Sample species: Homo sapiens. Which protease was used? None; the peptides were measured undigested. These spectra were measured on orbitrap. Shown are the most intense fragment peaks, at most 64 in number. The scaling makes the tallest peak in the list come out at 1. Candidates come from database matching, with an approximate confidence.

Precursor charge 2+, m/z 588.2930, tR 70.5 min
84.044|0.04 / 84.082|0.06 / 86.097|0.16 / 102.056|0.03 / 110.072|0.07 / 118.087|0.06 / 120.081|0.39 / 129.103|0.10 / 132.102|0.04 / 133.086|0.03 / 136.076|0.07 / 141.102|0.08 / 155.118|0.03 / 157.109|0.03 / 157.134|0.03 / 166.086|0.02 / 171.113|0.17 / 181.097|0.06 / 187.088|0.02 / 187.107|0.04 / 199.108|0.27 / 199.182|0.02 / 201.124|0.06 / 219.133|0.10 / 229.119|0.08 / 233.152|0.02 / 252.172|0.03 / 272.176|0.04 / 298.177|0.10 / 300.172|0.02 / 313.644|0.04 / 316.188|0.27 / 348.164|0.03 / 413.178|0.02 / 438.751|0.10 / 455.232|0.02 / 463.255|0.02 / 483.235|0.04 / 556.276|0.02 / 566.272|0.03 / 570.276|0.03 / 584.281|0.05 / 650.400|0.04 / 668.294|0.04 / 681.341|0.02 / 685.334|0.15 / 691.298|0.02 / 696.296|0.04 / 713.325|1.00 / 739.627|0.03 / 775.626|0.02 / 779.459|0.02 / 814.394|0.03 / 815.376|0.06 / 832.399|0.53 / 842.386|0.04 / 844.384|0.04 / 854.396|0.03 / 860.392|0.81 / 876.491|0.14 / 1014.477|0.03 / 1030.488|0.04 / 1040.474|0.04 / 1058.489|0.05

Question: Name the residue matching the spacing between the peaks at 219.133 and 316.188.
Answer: The separation is 97.055, consistent with proline (P) at residue mass 97.053.

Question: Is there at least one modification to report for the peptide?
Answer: None.

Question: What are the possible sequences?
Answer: {"RYYTEFPTV": "high"}

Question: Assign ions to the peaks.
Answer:
84.044: immonium E-H2O
102.056: immonium E
118.087: y1
120.081: immonium F
136.076: immonium Y
171.113: int(PT-CO)
181.097: int(PT-H2O)
199.108: int(PT)
201.124: y2-H2O
219.133: y2
298.177: y3-H2O
316.188: y3
348.164: b5-H2O 2+
463.255: y4
483.235: b3
566.272: b4-H2O
584.281: b4
685.334: a5
696.296: b5-NH3
713.325: b5
832.399: a6
842.386: b6-H2O
860.392: b6
1040.474: b8-H2O
1058.489: b8

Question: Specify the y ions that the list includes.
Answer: y1, y2, y3 and y4.